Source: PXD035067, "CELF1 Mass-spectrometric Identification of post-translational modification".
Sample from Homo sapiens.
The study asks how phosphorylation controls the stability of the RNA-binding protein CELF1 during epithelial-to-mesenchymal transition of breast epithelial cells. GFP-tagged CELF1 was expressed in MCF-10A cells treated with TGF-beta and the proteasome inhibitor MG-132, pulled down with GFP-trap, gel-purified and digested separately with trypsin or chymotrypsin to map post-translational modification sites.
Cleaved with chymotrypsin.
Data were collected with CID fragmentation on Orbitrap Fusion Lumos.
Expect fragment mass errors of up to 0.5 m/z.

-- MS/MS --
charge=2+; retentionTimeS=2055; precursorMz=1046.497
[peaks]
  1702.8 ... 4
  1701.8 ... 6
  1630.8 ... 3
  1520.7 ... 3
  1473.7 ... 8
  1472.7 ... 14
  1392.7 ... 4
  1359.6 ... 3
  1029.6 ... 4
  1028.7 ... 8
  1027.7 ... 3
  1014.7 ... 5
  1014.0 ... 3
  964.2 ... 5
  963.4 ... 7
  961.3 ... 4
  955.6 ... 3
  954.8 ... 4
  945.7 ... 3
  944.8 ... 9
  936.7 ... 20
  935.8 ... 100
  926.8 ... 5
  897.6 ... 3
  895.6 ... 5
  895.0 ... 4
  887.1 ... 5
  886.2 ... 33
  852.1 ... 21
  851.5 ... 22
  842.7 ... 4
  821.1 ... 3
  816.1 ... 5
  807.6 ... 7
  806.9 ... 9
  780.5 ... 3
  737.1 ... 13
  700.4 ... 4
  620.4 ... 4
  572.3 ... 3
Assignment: MAQQLQQQM[Oxidation]QQISAASVW [high, 90%]
Modifications: oxidation on M9; Elemental formula: C88H142N26O29S2; Calculated mass: 2090.9877 Da; Bond coverage: 6 of 17; Protein match: CUGBP Elav-like family member 1 (CELF1, Q92879); Location: 197-214; Organism: Homo sapiens; Precursor neutral mass: 2090.979 Da; Stretches of unproven order: M1-L5, Q7-Q11, S13-A14, S16-W18
Peak labels:
mz,ion
620.4,y6
1392.7,y12
1520.7,y13
572.3,b5
700.4,b6
1359.6,b11
1472.7,b12
1630.8,b14
1701.8,b15
1473.7,b12 isotope
1702.8,b15 isotope